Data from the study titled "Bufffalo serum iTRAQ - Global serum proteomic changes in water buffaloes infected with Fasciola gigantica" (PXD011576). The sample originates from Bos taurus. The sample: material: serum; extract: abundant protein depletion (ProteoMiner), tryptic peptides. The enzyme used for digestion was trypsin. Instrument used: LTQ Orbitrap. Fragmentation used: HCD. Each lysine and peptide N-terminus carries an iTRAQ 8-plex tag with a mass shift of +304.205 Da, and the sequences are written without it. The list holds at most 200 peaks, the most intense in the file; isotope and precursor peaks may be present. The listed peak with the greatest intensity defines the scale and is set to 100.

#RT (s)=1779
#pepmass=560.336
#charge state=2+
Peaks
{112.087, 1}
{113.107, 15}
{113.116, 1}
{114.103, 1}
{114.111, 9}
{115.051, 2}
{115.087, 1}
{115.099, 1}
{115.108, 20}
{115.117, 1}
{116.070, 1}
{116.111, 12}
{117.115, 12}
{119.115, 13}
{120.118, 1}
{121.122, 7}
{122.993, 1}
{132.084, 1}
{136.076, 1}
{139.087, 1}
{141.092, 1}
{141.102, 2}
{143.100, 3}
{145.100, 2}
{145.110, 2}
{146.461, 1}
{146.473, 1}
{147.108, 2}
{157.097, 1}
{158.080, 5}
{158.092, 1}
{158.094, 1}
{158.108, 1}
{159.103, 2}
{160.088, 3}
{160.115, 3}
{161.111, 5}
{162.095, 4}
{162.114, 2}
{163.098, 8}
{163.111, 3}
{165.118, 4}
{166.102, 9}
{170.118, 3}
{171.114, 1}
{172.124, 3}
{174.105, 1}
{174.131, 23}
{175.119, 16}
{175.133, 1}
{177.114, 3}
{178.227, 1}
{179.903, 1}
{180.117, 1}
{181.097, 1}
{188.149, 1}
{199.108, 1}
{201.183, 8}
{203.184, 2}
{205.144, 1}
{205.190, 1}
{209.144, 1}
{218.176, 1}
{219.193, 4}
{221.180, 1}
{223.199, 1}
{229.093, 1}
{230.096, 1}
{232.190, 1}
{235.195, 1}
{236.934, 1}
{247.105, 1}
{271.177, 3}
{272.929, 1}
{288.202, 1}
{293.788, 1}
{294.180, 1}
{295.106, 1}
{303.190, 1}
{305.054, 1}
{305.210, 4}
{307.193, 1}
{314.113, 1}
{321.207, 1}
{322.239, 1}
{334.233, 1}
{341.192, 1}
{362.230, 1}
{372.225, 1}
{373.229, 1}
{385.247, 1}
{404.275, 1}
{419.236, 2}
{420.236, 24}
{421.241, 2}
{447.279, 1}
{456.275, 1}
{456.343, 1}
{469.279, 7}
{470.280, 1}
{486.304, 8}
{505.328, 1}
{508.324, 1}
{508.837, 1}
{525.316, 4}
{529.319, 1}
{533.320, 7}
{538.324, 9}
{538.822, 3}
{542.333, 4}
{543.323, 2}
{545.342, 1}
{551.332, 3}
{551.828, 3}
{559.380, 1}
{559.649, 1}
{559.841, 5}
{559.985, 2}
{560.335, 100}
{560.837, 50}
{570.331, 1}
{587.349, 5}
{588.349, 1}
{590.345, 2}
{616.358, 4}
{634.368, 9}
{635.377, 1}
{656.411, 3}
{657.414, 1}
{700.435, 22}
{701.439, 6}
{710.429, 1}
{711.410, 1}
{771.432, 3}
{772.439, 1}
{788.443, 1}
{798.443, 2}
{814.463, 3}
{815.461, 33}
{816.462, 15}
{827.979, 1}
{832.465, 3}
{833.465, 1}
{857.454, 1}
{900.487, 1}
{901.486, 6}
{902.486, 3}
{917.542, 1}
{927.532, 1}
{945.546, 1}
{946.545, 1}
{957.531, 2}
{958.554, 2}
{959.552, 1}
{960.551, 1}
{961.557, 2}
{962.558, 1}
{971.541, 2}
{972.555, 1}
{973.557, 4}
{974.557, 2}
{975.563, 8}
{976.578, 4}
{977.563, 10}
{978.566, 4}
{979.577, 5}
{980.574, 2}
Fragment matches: [(175.119, "y1"), (288.202, "y2"), (486.304, "y4"), (587.349, "y5"), (294.180, "y5(2+)"), (700.435, "y6"), (420.236, "b1"), (533.320, "b2"), (634.368, "b3"), (832.465, "b5"), (945.546, "b6"), (158.092, "y1-NH3"), (271.177, "y2-NH3"), (372.225, "y3-NH3"), (469.279, "y4-NH3"), (570.331, "y5-NH3"), (616.358, "b3-H2O"), (814.463, "b5-H2O"), (927.532, "b6-H2O"), (505.328, "a2"), (551.332, "parent-H2O(2+)"), (560.335, "parent(2+)"), (112.087, "immonium R-NH3"), (305.210, "intact tag"), (113.107, "reporter ion"), (113.116, "reporter ion"), (114.103, "reporter ion"), (114.111, "reporter ion"), (115.108, "reporter ion"), (115.117, "reporter ion"), (116.111, "reporter ion"), (117.115, "reporter ion"), (119.115, "reporter ion"), (120.118, "reporter ion"), (121.122, "reporter ion"), (421.241, "b1+i"), (470.280, "y4-NH3+i"), (560.837, "parent(2+)+i"), (588.349, "y5+i"), (701.439, "y6+i"), (833.465, "b5+i"), (946.545, "b6+i")]
Peptide: DITPTLR
Match probability: 0.80